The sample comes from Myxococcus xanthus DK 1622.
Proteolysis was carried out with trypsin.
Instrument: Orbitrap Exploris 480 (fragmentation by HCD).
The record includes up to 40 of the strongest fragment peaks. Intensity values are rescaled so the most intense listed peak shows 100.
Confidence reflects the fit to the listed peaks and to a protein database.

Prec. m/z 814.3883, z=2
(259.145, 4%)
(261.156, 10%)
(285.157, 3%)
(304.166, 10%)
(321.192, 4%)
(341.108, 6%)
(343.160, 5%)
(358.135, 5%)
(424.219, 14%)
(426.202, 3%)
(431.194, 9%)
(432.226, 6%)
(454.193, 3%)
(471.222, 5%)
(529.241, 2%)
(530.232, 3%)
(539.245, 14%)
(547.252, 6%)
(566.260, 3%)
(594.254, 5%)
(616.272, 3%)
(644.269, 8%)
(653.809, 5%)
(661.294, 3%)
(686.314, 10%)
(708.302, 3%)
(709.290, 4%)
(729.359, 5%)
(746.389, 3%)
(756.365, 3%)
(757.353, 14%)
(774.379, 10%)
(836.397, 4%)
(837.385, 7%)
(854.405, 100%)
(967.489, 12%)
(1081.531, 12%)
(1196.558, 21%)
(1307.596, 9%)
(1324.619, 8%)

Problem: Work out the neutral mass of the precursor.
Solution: The expression (m/z − 1.00728) × 2 evaluates to 1626.762 Da.

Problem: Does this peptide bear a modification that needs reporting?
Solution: No.

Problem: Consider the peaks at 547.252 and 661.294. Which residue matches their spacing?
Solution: The spacing of 114.042 matches asparagine (N), whose residue mass is 114.043.

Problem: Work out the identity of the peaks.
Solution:
- 261.156: y2 +NK
- 424.219: y3 +Y
- 539.245: y4 +D
- 686.314: y5 +F
- 757.353: y6 +A
- 854.405: y7 +P
- 967.489: y8 +L
- 1081.531: y9 +N
- 1196.558: y10 +D
- 1324.619: y11 +Q
- 304.166: b3 +FGV
- 432.226: b4 +Q
- 547.252: b5 +D
- 661.294: b6 +N
- 774.379: b7 +L
- 836.397: y7-H2O
- 837.385: y7-NH3
- 1307.596: y11-NH3
- 653.809: y11-H2O²⁺
- 529.241: b5-H2O
- 644.269: b6-NH3
- 756.365: b7-H2O
- 285.157: GVQ internal
- 343.160: VQD internal
- 358.135: QDN internal
- 431.194: PAFD internal
- 471.222: QDNL internal
- 594.254: PAFDY internal
- 708.302: PAFDYN internal

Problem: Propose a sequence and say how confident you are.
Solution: FGVQDNLPAFDYNK (very strong)

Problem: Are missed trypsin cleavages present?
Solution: Missed sites: 0.

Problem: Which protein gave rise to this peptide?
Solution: Molybdopterin oxidoreductase, iron-sulfur binding subunit (MXAN_6079, Q1CZF9), residues 797 to 810.

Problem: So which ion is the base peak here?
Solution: Peak at m/z 854.405, assigned y7: the last 7 residues (PAFDYNK), charge 1+.

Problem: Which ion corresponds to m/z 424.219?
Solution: The m/z 424.219 peak is y3, meaning the last 3 residues (YNK), charge 1+.